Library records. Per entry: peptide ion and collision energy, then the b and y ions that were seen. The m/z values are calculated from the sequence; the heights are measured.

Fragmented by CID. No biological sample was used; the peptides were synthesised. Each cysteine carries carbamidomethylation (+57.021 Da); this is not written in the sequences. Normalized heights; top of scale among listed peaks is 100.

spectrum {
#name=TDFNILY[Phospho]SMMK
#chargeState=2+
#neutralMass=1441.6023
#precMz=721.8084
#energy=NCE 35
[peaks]
x = 217.082; abundance = 1; ann = b(2)+
x = 278.153; abundance = 3; ann = y(2)+
x = 364.150; abundance = 7; ann = b(3)+
x = 409.194; abundance = 3; ann = y(3)+
x = 478.193; abundance = 11; ann = b(4)+
x = 496.226; abundance = 13; ann = y(4)+
x = 540.237; abundance = 1; ann = y(8)++
x = 591.277; abundance = 45; ann = b(5)+
x = 613.771; abundance = 29; ann = y(9)++
x = 671.285; abundance = 2; ann = y(10)++
x = 704.361; abundance = 40; ann = b(6)+
x = 739.255; abundance = 40; ann = y(5)+
x = 852.340; abundance = 100; ann = y(6)+
x = 947.391; abundance = 5; ann = b(7)+
x = 965.424; abundance = 20; ann = y(7)+
x = 1034.423; abundance = 2; ann = b(8)+
x = 1079.467; abundance = 13; ann = y(8)+
x = 1165.464; abundance = 2; ann = b(9)+
x = 1226.535; abundance = 6; ann = y(9)+
x = 1296.504; abundance = 6; ann = b(10)+
}

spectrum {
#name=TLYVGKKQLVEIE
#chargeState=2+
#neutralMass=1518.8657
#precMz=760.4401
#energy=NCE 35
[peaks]
x = 215.139; abundance = 2; ann = b(2)+
x = 261.145; abundance = 8; ann = y(2)+
x = 378.202; abundance = 28; ann = b(3)+
x = 390.187; abundance = 5; ann = y(3)+
x = 429.750; abundance = 4; ann = y(7)++
x = 459.774; abundance = 5; ann = b(8)++
x = 477.271; abundance = 9; ann = b(4)+
x = 489.255; abundance = 4; ann = y(4)+
x = 493.798; abundance = 2; ann = y(8)++
x = 516.316; abundance = 10; ann = b(9)++
x = 522.308; abundance = 4; ann = y(9)++
x = 534.292; abundance = 4; ann = b(5)+
x = 565.850; abundance = 13; ann = b(10)++
x = 571.843; abundance = 20; ann = y(10)++
x = 602.340; abundance = 6; ann = y(5)+
x = 630.372; abundance = 33; ann = b(11)++
x = 653.374; abundance = 50; ann = y(11)++
x = 662.387; abundance = 5; ann = b(6)+
x = 686.914; abundance = 100; ann = b(12)++
x = 709.916; abundance = 8; ann = y(12)++
x = 730.398; abundance = 20; ann = y(6)+
x = 790.482; abundance = 7; ann = b(7)+
x = 858.493; abundance = 14; ann = y(7)+
x = 918.541; abundance = 10; ann = b(8)+
x = 986.588; abundance = 7; ann = y(8)+
x = 1031.625; abundance = 18; ann = b(9)+
x = 1043.609; abundance = 35; ann = y(9)+
x = 1130.693; abundance = 54; ann = b(10)+
x = 1142.678; abundance = 16; ann = y(10)+
x = 1259.736; abundance = 11; ann = b(11)+
x = 1305.741; abundance = 8; ann = y(11)+
x = 1372.820; abundance = 4; ann = b(12)+
}

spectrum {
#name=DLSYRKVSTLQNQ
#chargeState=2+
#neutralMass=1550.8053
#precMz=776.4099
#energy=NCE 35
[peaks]
x = 229.118; abundance = 3; ann = b(2)+
x = 316.150; abundance = 7; ann = b(3)+
x = 431.743; abundance = 1; ann = b(7)++
x = 459.256; abundance = 3; ann = y(8)++
x = 479.214; abundance = 6; ann = b(4)+
x = 502.262; abundance = 1; ann = y(4)+
x = 537.307; abundance = 22; ann = y(9)++
x = 582.325; abundance = 13; ann = b(10)++
x = 603.310; abundance = 1; ann = y(5)+
x = 618.838; abundance = 30; ann = y(10)++
x = 635.315; abundance = 3; ann = b(5)+
x = 662.354; abundance = 49; ann = y(11)++
x = 690.342; abundance = 4; ann = y(6)+
x = 703.375; abundance = 3; ann = b(12)++
x = 718.896; abundance = 100; ann = y(12)++
x = 1073.606; abundance = 31; ann = y(9)+
x = 1236.670; abundance = 6; ann = y(10)+
x = 1323.702; abundance = 4; ann = y(11)+
}

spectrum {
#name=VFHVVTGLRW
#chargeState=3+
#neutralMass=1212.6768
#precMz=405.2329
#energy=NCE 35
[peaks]
x = 205.097; abundance = 7; ann = y(1)+
x = 237.645; abundance = 6; ann = y(3)++
x = 242.139; abundance = 3; ann = b(4)++
x = 247.144; abundance = 6; ann = b(2)+
x = 266.156; abundance = 21; ann = y(4)++
x = 291.674; abundance = 53; ann = b(5)++
x = 316.679; abundance = 67; ann = y(5)++
x = 342.197; abundance = 25; ann = b(6)++
x = 361.198; abundance = 26; ann = y(2)+
x = 366.214; abundance = 8; ann = y(6)++
x = 370.708; abundance = 8; ann = b(7)++
x = 384.203; abundance = 16; ann = b(3)+
x = 427.250; abundance = 2; ann = b(8)++
x = 474.282; abundance = 23; ann = y(3)+
x = 483.271; abundance = 45; ann = b(4)+
x = 484.277; abundance = 34; ann = y(8)++
x = 505.301; abundance = 20; ann = b(9)++
x = 531.304; abundance = 100; ann = y(4)+
x = 557.811; abundance = 52; ann = y(9)++
x = 582.340; abundance = 39; ann = b(5)+
x = 632.352; abundance = 98; ann = y(5)+
x = 683.388; abundance = 7; ann = b(6)+
x = 731.420; abundance = 2; ann = y(6)+
x = 740.409; abundance = 2; ann = b(7)+
x = 830.488; abundance = 2; ann = y(7)+
}

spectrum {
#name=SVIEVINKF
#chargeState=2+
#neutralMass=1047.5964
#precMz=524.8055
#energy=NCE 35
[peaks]
x = 166.086; abundance = 28; ann = y(1)+
x = 187.108; abundance = 12; ann = b(2)+
x = 294.181; abundance = 8; ann = y(2)+
x = 300.192; abundance = 9; ann = b(3)+
x = 408.224; abundance = 16; ann = y(3)+
x = 429.234; abundance = 13; ann = b(4)+
x = 431.755; abundance = 29; ann = y(7)++
x = 442.266; abundance = 92; ann = b(8)++
x = 528.303; abundance = 7; ann = b(5)+
x = 620.377; abundance = 15; ann = y(5)+
x = 641.387; abundance = 19; ann = b(6)+
x = 749.419; abundance = 21; ann = y(6)+
x = 755.430; abundance = 13; ann = b(7)+
x = 862.503; abundance = 33; ann = y(7)+
x = 883.525; abundance = 100; ann = b(8)+
}

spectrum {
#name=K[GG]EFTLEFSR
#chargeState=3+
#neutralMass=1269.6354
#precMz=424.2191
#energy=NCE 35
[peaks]
x = 175.119; abundance = 10; ann = y(1)+
x = 205.113; abundance = 8; ann = y(3)++
x = 260.132; abundance = 11; ann = b(3)++
x = 262.151; abundance = 17; ann = y(2)+
x = 269.635; abundance = 15; ann = y(4)++
x = 310.656; abundance = 5; ann = b(4)++
x = 326.177; abundance = 16; ann = y(5)++
x = 367.198; abundance = 27; ann = b(5)++
x = 372.188; abundance = 7; ann = b(2)+
x = 376.701; abundance = 4; ann = y(6)++
x = 409.219; abundance = 100; ann = y(3)+
x = 431.719; abundance = 5; ann = b(6)++
x = 450.235; abundance = 4; ann = y(7)++
x = 505.253; abundance = 15; ann = b(7)++
x = 514.756; abundance = 3; ann = y(8)++
x = 519.256; abundance = 5; ann = b(3)+
x = 538.262; abundance = 76; ann = y(4)+
x = 548.769; abundance = 2; ann = b(8)++
x = 620.304; abundance = 32; ann = b(4)+
x = 651.346; abundance = 4; ann = y(5)+
x = 733.388; abundance = 26; ann = b(5)+
x = 862.430; abundance = 5; ann = b(6)+
}